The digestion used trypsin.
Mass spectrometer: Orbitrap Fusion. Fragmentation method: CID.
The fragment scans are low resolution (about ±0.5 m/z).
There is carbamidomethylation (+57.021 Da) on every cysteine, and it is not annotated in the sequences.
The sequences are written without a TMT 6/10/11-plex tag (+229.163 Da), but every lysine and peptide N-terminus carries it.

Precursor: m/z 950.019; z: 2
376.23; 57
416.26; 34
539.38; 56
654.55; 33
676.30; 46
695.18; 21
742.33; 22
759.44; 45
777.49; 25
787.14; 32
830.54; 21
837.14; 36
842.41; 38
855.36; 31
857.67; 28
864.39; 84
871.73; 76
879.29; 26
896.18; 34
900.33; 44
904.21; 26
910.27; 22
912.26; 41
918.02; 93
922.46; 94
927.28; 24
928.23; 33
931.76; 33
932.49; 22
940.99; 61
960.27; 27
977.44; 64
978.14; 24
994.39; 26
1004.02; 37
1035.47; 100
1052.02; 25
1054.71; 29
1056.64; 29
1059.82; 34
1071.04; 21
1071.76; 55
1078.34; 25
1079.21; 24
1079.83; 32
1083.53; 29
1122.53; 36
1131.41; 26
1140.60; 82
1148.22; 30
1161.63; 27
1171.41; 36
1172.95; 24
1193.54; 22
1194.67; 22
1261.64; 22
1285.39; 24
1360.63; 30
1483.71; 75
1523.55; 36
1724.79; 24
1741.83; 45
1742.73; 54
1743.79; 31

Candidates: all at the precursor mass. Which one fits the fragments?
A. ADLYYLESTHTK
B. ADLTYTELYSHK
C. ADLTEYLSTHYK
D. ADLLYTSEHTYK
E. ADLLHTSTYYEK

Pick C, ADLTEYLSTHYK. Matched b and y ion counts: 8 for A, 5 for B, 16 for C, 9 for D and 6 for E.

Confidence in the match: 0.99
Fragment matches:
y1: 376.23
y2: 539.38
y3: 676.30
y4: 777.49
y5: 864.39
y6: 977.44
y7: 1140.60
y10: 1483.71
b2: 416.26
b5: 759.44
b6: 922.46
b7: 1035.47
b8: 1122.53
b10: 1360.63
b11: 1523.55
y10++ or b5-NH3: 742.33
p-H2O++: 940.99